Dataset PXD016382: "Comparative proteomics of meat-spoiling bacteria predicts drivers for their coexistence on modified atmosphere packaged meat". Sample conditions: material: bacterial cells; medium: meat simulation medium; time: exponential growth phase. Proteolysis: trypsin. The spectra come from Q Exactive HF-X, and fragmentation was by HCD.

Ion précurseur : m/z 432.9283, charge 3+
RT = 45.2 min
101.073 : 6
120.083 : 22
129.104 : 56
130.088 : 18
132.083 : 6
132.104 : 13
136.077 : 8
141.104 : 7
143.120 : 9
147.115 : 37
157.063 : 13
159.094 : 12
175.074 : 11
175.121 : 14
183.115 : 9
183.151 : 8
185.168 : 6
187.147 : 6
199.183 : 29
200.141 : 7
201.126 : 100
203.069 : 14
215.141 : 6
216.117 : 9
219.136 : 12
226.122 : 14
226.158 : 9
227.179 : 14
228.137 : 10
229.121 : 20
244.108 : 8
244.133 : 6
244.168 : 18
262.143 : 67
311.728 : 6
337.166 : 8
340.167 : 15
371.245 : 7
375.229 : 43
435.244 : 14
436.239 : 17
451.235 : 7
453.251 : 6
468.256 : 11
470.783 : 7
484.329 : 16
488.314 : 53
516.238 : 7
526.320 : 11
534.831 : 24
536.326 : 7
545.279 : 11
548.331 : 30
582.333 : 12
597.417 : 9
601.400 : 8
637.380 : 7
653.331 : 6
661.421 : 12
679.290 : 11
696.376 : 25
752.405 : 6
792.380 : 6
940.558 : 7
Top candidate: DLKPQNILIDK
Estimated confidence: 99%
Lower-ranked matches: none
Elemental formula: C58H101N15O18 | Calculated mass: 1295.7449 Da | Precursor error: +14.0 ppm | Intensity explained: 60% | Bond coverage: 8 of 10 | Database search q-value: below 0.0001 | Residues the ladder does not order: D1-L2, P4-Q5
Explained peaks:
101.073 imm. Q
129.104 y1-18
130.088 y1-17
147.115 y1
199.183 internal IL-28
200.141 internal NI-28
201.126 a2
226.122 internal PQ
226.158 internal KP
227.179 internal IL
228.137 internal NI
229.121 b2
244.133 y2-18
262.143 y2
340.167 internal PQN
375.229 y3
453.251 internal PQNI
470.783 y8^2
488.314 y4
526.320 y9-17^2
534.831 y9^2
582.333 b5
601.400 y5
696.376 b6
940.558 y8